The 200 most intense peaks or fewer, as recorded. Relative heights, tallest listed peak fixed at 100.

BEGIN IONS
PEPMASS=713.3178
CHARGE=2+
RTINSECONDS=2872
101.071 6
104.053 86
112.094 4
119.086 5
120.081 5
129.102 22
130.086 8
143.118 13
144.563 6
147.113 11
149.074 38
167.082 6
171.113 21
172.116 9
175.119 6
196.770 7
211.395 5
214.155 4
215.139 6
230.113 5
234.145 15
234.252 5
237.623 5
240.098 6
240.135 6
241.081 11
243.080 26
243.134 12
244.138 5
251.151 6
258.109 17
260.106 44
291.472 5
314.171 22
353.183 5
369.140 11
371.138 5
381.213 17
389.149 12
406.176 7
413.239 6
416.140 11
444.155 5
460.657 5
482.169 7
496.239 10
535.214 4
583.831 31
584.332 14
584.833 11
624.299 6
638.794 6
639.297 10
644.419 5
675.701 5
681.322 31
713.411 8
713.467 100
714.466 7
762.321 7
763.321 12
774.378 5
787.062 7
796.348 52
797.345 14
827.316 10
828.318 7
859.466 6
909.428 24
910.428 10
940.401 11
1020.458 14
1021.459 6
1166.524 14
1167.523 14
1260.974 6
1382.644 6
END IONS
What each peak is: 147.11 y1, 234.15 y2, 381.21 y3, 496.24 y4, 624.30 y5, 681.32 y6, 796.35 y7, 909.43 y8, 1166.52 y10, 260.11 b2, 389.15 b3, 129.10 y1-H2O, 130.09 y1-NH3, 1020.46 y9-NH3, 638.79 y11-H2O 2+, 243.08 b2-NH3, 371.14 b3-H2O, 230.11 int. QE-CO, 240.10 int. QE-H2O, 258.11 int. QE, 416.14 int. N[+0.9840]GQD, 101.07 imm Q, 104.05 imm M, 120.08 imm F, 797.35 y7 iso1, 910.43 y8 iso1, 1021.46 y9-NH3 iso1, 1167.52 y10 iso1
Shortlist:
1) MQEQLN[+0.9840]GQDFSK - 99%
Error: -2.2 ppm
Explained intensity: 49%
Cleavages seen: 10 of 11
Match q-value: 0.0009
Organism: Dicentrarchus labrax
Order not fixed by the main ion series: M1-Q2

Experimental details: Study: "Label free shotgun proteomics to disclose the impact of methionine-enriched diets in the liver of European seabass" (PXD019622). The sample originates from Dicentrarchus labrax. Digestion was done with trypsin. MS instrument: Q Exactive.